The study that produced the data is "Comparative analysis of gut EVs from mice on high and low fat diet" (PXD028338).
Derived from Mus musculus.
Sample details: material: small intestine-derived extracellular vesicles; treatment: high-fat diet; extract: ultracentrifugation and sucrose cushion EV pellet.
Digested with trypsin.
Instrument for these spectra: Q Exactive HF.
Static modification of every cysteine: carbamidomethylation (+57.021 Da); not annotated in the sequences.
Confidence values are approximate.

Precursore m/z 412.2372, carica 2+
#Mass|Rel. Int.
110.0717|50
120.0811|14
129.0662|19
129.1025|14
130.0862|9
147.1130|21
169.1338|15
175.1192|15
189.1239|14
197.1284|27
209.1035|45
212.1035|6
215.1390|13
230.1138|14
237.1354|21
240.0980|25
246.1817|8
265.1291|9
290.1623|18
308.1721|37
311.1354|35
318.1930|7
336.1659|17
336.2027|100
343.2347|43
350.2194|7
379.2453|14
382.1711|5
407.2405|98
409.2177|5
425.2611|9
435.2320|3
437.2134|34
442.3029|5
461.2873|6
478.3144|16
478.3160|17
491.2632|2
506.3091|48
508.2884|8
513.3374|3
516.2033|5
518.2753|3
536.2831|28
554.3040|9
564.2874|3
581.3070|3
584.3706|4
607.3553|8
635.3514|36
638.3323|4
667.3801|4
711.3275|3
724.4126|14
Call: [Gln->pyro-Glu]-QQAAVPVK [confident, 99%]
Elemental formula: C37H62N10O11
Theoretical neutral mass: 822.4600 Da
Error: -0.1 ppm
Intensity explained: 17%
Backbone bonds with an ion: 6 of 7
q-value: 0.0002
Source protein: Alkaline phosphatase (Akp3, F8VQM0)
Stretches of unproven order: Q1-Q2
Ion assignments: [(147.11, "y1"), (246.18, "y2"), (343.23, "y3"), (442.30, "y4"), (513.34, "y5"), (240.10, "b2"), (311.14, "b3"), (382.17, "b4"), (129.10, "y1-H2O"), (130.09, "y1-NH3"), (212.10, "a2")]